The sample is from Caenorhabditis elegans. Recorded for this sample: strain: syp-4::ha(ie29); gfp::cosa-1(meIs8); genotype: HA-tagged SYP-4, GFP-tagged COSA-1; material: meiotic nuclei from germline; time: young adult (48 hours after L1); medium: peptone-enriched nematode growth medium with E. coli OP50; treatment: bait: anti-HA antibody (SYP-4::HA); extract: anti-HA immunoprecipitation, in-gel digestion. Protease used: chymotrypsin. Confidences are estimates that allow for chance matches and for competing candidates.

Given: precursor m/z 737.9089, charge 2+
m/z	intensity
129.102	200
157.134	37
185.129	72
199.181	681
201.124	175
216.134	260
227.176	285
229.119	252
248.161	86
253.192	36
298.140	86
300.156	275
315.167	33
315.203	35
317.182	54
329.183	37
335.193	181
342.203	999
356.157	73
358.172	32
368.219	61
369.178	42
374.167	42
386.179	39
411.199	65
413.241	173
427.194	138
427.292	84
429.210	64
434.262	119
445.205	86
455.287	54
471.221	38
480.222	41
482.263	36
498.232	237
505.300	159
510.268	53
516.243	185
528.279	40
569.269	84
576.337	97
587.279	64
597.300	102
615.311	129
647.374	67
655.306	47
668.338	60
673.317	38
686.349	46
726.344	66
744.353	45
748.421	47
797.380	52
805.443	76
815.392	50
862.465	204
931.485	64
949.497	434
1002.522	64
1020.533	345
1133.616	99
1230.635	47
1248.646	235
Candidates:
* LIDLASGGTAAAVSKT [firm]
Mods: none
Calculated mass: 1473.8039 Da
Mass error: -0.4 ppm
Bonds covered: 13 of 15
Cleavage: one end was not made by the enzyme
Marked peaks:
internal-LA-CO: 157.134
internal-LA: 185.129
a2: 199.181
internal-ID-CO: 201.124
internal-SK: 216.134
b2: 227.176
internal-ID: 229.119
y2: 248.161
internal-DLA: 300.156
internal-TAAA: 315.167
internal-VSK: 315.203
y3-H2O: 317.182
internal-LASG: 329.183
y3: 335.193
b3: 342.203
internal-IDLA: 413.241
a4: 427.292
y4: 434.262
b4: 455.287
y5: 505.300
y6: 576.337
y7: 647.374
y8: 748.421
y9: 805.443
y10: 862.465
y11-H2O: 931.485
y11: 949.497
y12-H2O: 1002.522
y12: 1020.533
y13: 1133.616
y14-H2O: 1230.635
y14: 1248.646